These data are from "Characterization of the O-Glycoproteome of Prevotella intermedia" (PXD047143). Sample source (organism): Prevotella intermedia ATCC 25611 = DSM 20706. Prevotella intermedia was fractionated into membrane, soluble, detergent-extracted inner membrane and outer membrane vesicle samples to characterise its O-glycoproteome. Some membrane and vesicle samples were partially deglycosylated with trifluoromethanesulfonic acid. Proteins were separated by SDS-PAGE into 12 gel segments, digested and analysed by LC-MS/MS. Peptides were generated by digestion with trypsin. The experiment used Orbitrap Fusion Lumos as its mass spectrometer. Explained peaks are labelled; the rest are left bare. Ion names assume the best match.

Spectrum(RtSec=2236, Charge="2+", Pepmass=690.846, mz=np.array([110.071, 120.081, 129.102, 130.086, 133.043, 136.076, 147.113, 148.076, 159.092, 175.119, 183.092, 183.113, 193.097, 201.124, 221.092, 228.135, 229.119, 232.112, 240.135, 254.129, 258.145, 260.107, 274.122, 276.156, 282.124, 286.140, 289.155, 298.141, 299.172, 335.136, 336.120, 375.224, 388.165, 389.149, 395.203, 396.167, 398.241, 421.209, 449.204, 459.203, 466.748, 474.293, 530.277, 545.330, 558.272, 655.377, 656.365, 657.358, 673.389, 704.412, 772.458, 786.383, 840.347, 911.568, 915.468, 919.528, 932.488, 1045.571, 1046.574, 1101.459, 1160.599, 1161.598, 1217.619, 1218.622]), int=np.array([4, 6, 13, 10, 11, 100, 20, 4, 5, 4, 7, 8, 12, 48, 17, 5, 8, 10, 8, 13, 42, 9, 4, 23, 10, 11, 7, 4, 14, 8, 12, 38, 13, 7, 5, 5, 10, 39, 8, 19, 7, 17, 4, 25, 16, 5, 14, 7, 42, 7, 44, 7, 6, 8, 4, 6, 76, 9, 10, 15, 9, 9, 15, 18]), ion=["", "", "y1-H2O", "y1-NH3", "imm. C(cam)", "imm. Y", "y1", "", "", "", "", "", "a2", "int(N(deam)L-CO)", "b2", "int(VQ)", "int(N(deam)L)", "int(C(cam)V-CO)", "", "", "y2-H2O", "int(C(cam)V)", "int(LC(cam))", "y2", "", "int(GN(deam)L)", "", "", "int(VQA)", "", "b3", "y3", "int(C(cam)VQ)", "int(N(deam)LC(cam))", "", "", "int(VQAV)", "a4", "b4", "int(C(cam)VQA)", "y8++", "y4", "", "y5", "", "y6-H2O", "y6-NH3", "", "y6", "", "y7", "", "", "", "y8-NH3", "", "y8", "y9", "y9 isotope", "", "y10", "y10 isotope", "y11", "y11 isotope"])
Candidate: YGN(deam)LC(cam)VQAVVEK 0.99
Theoretical neutral mass: 1379.6755 Da
Share of listed intensity explained: 82%